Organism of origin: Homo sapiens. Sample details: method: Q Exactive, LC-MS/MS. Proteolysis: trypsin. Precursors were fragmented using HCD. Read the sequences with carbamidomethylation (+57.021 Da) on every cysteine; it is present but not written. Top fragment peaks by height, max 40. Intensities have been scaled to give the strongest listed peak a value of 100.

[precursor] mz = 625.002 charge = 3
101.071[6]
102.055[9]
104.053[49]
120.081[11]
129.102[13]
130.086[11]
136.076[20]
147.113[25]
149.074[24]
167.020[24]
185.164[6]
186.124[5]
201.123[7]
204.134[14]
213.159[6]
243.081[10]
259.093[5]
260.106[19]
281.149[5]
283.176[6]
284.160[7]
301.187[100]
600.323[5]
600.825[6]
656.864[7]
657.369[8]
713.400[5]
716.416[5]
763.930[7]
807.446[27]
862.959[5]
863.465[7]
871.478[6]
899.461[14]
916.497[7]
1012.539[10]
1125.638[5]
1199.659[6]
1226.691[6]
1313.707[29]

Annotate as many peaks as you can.
immonium Q (101.071), immonium M (104.053), y1-H2O (129.102), y1-NH3 (130.086), y1 (147.113), y2-H2O (186.124), internal-IS (201.123), y2 (204.134), b2-NH3 (243.081), b2 (260.106), y3-H2O (283.176), y3-NH3 (284.160), y3 (301.187), y12 2+ (600.323), y12 2+ iso1 (600.825), y13 2+ (656.864), y13 2+ iso1 (657.369), y14 2+ (713.400), y15 2+ (763.930), y16 2+ (807.446), y17-NH3 2+ (862.959), y17-NH3 2+ iso1 (863.465), y17 2+ (871.478)

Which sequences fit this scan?
MQSTLISAARDLGLDPGK
Chance of being right: 99%

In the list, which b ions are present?
b2.